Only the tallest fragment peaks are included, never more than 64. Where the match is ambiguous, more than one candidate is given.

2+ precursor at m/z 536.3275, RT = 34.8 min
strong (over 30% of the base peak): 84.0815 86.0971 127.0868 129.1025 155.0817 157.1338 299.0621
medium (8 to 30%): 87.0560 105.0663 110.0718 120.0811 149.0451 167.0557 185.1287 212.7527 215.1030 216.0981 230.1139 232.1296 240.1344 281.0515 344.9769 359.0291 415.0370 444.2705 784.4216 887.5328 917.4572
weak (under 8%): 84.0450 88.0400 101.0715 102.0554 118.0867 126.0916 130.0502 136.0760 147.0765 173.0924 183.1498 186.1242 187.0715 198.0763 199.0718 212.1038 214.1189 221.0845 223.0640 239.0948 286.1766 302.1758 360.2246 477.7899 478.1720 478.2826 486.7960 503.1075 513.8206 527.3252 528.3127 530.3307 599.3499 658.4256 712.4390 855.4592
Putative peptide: ALTQKGLKNV
Probability correct: 90%
Modified residues: none
Share of listed intensity explained: 33%
Cleavages seen: 8 of 9
Protein: Cell division control protein 42 homolog (CDC42, P60953)
Residues: 159-168
Protein's organism: Homo sapiens
Order not shown by the fragments: A1-L2
Fragment annotation: 118.09 is y(1) +V, 232.13 is y(2) +N, 360.22 is y(3) +K, 530.33 is y(5) +GL, 658.43 is y(6) +K, 887.53 is y(8) +TQ, 444.27 is y(8)++, 185.13 is b(2) +AL, 286.18 is b(3) +T, 599.35 is b(6) +QKG, 712.44 is b(7) +L, 477.79 is b(9)++ +KN, 214.12 is y(2)-H2O, 215.10 is y(2)-NH3, 157.13 is a(2), 527.33 is precursor-H2O++, 84.05 is imm. Q-NH3, 84.08 is imm. K-NH3, 86.10 is imm. L/I, 87.06 is imm. N, 101.07 is imm. Q

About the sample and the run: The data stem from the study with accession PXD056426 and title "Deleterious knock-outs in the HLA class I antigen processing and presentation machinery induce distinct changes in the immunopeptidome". The sample was taken from Homo sapiens. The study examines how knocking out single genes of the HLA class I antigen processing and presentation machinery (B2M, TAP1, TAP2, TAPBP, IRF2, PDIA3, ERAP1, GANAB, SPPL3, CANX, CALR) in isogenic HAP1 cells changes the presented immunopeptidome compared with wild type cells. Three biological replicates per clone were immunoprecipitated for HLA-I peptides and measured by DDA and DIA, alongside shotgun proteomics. Conditions of this sample: strain: HAP1; material: cultured cells; extract: HLA class I immunopeptides (W6/32 immunoprecipitation). Protease: none. Tandem mass spectra were obtained on Q Exactive HF by means of HCD fragmentation.